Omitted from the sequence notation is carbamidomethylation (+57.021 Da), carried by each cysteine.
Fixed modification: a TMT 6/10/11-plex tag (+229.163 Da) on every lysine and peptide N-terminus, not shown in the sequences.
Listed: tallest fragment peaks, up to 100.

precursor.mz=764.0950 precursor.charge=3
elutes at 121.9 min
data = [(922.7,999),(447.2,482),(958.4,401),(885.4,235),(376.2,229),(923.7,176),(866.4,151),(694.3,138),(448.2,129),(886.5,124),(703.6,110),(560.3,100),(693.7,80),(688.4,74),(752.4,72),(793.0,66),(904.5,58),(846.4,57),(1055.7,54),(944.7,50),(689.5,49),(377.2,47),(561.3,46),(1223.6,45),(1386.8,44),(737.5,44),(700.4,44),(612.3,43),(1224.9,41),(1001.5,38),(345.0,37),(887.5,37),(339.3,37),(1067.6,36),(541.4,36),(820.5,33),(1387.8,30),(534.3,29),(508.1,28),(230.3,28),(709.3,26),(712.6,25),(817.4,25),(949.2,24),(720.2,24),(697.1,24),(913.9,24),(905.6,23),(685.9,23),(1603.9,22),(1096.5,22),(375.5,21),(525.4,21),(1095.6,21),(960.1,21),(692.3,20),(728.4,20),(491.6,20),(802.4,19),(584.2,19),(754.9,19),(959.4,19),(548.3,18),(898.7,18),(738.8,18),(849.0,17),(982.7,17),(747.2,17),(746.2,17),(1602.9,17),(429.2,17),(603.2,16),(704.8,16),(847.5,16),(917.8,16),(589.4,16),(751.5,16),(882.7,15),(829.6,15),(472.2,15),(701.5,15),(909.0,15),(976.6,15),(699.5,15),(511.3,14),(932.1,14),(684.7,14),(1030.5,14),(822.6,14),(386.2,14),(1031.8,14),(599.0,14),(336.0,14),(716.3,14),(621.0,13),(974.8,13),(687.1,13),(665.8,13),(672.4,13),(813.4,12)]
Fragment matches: 376.2 y1, 447.2 y2, 560.3 y3, 688.4 y4, 817.4 y5, 904.5 y6, 1067.6 y7, 534.3 y7++, 703.6 y10++, 700.4 b4, 885.4 b6, 1095.6 b8, 1223.6 b9, 612.3 b9++, 1386.8 b10, 737.5 b11++, 866.4 b13++, 922.7 b14++, 958.4 b15++, 793.0 b12-H2O++, 694.3 b10++ or y10-H2O++, 377.2 y1 13C, 448.2 y2 13C, 561.3 y3 13C, 701.5 b4 13C, 905.6 y6 13C, 1387.8 b10 13C
Hits:
* IELDGQPLQYSEQLAK (firm, 99%)
PTMs: only the fixed ones | Formula: C97[13C]8H170N22[15N]2O32 | Monoisotopic mass: 2289.2622 Da | Precursor mass error: +0.4 ppm | Backbone bonds with an ion: 10 of 15 | Organism: Paratrimastix pyriformis | Neutral mass: 2289.263 Da | Residues the ladder does not order: I1-D4, G5-Q6, P7-L8

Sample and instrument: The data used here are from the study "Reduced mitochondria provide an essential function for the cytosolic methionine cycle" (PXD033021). The sample was taken from Paratrimastix pyriformis. The proteins were cleaved with trypsin. The peptide ions were fragmented by CID; the mass spectrometer was Orbitrap Fusion. The fragment scans are low resolution (about ±0.5 m/z).